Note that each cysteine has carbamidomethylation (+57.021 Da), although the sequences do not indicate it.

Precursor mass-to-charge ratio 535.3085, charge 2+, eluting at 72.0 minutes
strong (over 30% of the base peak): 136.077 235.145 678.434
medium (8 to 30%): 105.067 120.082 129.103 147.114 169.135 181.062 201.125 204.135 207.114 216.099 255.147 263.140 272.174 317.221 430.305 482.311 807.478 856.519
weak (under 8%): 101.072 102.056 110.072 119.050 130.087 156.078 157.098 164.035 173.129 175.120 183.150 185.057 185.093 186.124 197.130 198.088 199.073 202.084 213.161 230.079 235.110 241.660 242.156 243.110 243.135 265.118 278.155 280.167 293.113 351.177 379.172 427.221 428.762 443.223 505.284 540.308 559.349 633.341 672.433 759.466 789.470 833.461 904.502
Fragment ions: 175.120 is y1, 272.174 is y2, 482.311 is y4, 241.660 is y4++, 678.434 is y6, 807.478 is y7, 263.140 is b2, 255.147 is y2-NH3, 789.470 is y7-H2O, 235.145 is a2, 169.135 is int(PV-CO), 197.130 is int(PV), 265.118 is int(YE-CO), 293.113 is int(YE), 102.056 is Imm-E, 136.077 is Imm-Y
Top hit: VYEPVPLPR - near certain, 99%
Modifications: none
Bonds covered: 5 of 8
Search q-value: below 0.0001
Taxon: Candida albicans

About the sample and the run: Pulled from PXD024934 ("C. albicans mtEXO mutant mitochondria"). Material from Candida albicans was analysed. Sample conditions: material: isolated mitochondria; extract: FASP trypsin digest. Digested with trypsin. Data were collected with HCD fragmentation on LTQ Orbitrap Elite.